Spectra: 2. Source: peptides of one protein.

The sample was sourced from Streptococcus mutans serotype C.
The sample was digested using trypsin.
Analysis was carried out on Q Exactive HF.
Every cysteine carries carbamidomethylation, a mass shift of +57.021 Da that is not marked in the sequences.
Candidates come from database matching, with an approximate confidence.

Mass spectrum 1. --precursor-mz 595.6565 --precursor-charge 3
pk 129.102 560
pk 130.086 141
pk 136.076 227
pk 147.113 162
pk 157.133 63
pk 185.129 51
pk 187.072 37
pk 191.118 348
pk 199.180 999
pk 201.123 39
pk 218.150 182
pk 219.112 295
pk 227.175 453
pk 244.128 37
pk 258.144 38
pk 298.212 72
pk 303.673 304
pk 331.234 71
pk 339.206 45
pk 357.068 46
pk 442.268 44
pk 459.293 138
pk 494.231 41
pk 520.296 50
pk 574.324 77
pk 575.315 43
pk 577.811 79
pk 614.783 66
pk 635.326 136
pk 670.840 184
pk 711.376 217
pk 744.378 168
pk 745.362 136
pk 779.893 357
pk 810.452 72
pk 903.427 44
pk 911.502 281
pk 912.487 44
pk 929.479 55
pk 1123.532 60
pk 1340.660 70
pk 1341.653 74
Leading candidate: LLAFADDKTVHDQLAK [high, 99%]
Ion assignments: 199.180 [a2], 129.102 [y1-H2O], 227.175 [b2], 779.893 [y14++], 191.118 [int(AF-CO)], 219.112 [int(AF)], 911.502 [y8], 711.376 [y6], 670.840 [y12++], 218.150 [y2], 744.378 [y13++], 147.113 [y1], 130.086 [y1-NH3], 459.293 [y4], 635.326 [y11++], 577.811 [y10++], 574.324 [y5], 1341.653 [y12 isotope], 298.212 [b3], 810.452 [y7], 331.234 [y3], 1340.660 [y12], 157.133 [int(LA-CO)], 185.129 [int(LA)], 520.296 [y9++], 442.268 [y4-NH3], 201.123 [y2-NH3], 244.128 [int(DK)], 187.072 [int(AD)]

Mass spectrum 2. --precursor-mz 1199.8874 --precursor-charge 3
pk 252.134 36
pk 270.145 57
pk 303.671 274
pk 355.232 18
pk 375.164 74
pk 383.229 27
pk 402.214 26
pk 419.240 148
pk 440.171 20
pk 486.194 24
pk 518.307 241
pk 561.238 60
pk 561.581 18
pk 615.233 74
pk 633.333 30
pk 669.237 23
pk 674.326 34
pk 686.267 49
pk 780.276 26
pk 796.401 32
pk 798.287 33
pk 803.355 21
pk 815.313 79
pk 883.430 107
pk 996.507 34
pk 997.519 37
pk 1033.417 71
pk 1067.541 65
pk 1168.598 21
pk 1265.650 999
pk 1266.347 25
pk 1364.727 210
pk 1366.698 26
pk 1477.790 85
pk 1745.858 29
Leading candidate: DNQQEAEPNYWIEDDSWLVPTAISYDVPFR [high, 99%]
Ion assignments: 1265.650 [y11], 518.307 [y4], 1364.727 [y12], 419.240 [y3], 883.430 [y7], 1477.790 [y13], 815.313 [b7], 615.233 [b5], 375.164 [int(PNY)], 1067.541 [y9], 270.145 [int(PTA)], 686.267 [b6], 997.519 [y8 isotope], 252.134 [int(PTA-H2O)], 996.507 [y8], 674.326 [int(PNYWI)], 798.287 [b7-NH3], 796.401 [y6], 633.333 [y5], 383.229 [int(PTAI)], 402.214 [y3-NH3], 486.194 [b4], 669.237 [b6-NH3], 1168.598 [y10]

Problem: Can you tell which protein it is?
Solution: Alpha-1,4 glucan phosphorylase (glgP, A0AAX1K2T9).

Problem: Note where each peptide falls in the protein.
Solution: DNQQEAEPNYWIEDDSWLVPTAISYDVPFR (142-171), LLAFADDKTVHDQLAK (450-465).

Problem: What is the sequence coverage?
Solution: Of the 758 residues in the protein, the peptides cover 46, or 6%.